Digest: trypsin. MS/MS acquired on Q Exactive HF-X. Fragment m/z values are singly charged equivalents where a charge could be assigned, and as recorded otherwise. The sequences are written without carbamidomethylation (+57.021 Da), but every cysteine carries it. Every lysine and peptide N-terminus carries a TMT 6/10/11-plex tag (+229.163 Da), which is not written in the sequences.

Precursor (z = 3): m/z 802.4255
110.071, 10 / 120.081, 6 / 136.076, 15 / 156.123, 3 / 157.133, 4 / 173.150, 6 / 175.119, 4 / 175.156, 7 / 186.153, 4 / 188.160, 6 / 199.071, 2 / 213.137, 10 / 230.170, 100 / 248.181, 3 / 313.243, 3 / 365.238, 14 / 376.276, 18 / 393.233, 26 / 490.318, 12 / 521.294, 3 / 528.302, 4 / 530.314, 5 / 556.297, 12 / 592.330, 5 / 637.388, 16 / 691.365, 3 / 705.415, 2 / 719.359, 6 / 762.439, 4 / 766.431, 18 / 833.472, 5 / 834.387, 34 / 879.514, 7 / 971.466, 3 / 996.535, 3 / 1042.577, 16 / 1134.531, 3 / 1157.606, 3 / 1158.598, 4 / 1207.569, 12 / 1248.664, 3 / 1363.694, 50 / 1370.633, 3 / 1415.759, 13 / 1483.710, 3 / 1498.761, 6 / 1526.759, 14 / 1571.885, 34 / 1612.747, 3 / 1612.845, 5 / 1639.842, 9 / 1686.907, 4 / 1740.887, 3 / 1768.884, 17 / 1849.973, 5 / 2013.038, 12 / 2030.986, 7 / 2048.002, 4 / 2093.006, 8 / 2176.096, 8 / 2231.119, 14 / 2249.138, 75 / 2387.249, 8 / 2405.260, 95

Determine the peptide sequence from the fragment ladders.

At charge 3+, a precursor m/z of 802.4255 gives a neutral mass of 2404.255 Da.

y series, reading in from the C-terminus, initial value water plus a proton (19.018):
y1 376.276: +357.258 = K(+229.16)
y2 490.318: +114.042 = N
y3 637.388: +147.070 = F
y4 766.431: +129.043 = E
y5 879.514: +113.083 = L/I
y6 1042.577: +163.063 = Y
y7 1157.606: +115.029 = D
y9 1571.885: +414.279 = a gap (could be G + K(+229.16), in either order)
y10 1686.907: +115.022 = D
y11 1849.973: +163.066 = Y
y12 2013.038: +163.065 = Y
Mass difference, last y ion to MH+: 392.22 = Y with the terminal +229.16

Stepping through the b ions from the N-terminus, beginning from a proton (1.007):
b1 393.233: +392.226 = Y with the terminal +229.16
b2 556.297: +163.064 = Y
b3 719.359: +163.062 = Y
b4 834.387: +115.028 = D
b6 1248.664: +414.277 = a gap (could be G + K(+229.16), in either order)
b7 1363.694: +115.030 = D
b8 1526.759: +163.065 = Y
b9 1639.842: +113.083 = L/I
b10 1768.884: +129.042 = E
Remaining mass between the last b ion and MH+ - H2O: 618.37 = unidentified residues

Result: YYYD<414.277>DYLEFNK, incomplete where a mass is shown. L stands for leucine or isoleucine, which have the same mass.

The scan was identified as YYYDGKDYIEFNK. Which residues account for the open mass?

414.277: GK(+229.16), 414.279 by calculation
Its calculated mass is 2404.256 Da, and the precursor gives 2404.255.

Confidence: secure, 99%
Identified fragments: y1 +K at 376.28, y2 +N at 490.32, y3 +F at 637.39, y4 +E at 766.43, y5 +I at 879.51, y6 +Y at 1042.58, y7 +D at 1157.61, y9 +GK at 1571.89, y10 +D at 1686.91, y11 +Y at 1849.97, y12 +Y at 2013.04, b1 +Y at 393.23, b2 +Y at 556.30, b3 +Y at 719.36, b4 +D at 834.39, b6 +GK at 1248.66, b7 +D at 1363.69, b8 +Y at 1526.76, b9 +I at 1639.84, b10 +E at 1768.88, a1 at 365.24, a2 at 528.30, a3 at 691.37, a8 at 1498.76, a10 at 1740.89, parent at 2405.26, internal-DGK at 530.31, imm. F at 120.08, imm. Y at 136.08, tag ion at 230.17